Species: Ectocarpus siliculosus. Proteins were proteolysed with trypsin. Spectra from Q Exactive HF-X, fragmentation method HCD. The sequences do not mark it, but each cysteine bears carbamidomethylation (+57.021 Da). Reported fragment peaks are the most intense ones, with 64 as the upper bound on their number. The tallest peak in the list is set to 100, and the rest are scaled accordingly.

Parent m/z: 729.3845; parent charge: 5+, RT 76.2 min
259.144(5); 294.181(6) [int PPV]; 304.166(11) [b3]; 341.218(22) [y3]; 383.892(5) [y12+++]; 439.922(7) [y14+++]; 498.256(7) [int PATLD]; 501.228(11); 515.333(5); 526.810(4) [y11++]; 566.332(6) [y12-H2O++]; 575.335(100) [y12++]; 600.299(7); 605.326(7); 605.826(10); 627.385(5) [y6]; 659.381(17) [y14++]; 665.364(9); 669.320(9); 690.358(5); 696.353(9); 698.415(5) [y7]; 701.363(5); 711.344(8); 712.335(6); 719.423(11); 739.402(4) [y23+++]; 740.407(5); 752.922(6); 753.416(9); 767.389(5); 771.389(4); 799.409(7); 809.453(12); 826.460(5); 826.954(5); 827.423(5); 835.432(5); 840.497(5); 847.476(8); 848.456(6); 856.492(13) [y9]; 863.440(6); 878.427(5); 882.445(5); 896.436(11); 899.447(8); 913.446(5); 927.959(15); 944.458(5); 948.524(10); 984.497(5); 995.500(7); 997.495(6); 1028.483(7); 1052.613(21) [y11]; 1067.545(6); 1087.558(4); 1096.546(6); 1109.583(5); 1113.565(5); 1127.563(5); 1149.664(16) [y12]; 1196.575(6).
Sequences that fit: {"GFVPTPATLDAEVEGEIVKEDGAPAPPVSAASAKPPK": 0.90}
Modifications: none
Molecular formula: C163H260N40O54
Precursor mass error: +0.9 ppm
Backbone bonds with an ion: 9 of 36
Taxon: Ectocarpus siliculosus
Neutral mass: 3641.886 Da
Order not fixed by the main ion series: G1-V3, P4-E14, G15-A23, P24-A25, P27-V28, S29-A30, S32-K34, P35-K37